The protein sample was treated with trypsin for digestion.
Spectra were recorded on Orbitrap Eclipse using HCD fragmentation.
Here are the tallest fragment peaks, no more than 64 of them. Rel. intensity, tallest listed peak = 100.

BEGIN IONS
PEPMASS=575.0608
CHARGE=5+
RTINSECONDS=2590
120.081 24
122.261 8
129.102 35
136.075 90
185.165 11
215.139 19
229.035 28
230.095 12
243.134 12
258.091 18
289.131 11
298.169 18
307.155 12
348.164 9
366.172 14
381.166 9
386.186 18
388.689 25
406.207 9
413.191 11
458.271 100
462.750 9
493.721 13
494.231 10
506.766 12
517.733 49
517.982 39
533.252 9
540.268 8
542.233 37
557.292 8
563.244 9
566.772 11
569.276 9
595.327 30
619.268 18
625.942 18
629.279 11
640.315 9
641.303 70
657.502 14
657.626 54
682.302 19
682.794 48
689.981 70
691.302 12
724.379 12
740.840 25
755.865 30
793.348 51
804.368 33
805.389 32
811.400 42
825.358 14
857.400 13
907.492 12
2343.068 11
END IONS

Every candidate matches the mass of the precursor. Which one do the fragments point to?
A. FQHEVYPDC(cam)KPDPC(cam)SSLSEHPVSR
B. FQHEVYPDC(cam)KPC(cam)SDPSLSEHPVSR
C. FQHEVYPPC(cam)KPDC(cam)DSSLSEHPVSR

Choice C (FQHEVYPPC(cam)KPDC(cam)DSSLSEHPVSR).

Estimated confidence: very strong
Matched peaks: 120.081 [imm(F)], 136.075 [imm(Y)], 230.095 [int(PC(cam)-CO)], 258.091 [int(PC(cam))], 289.131 [int(C(cam)K)], 298.169 [y5²⁺], 386.186 [int(PC(cam)K)], 406.207 [y7²⁺], 413.191 [b3], 458.271 [y4], 462.750 [y8²⁺], 542.233 [b4], 595.327 [y5], 641.303 [b5], 657.626 [y17³⁺], 689.981 [y18³⁺], 724.379 [y6], 740.840 [b12-H2O²⁺], 793.348 [y14²⁺], 804.368 [b6], 811.400 [y7], 857.400 [y15²⁺]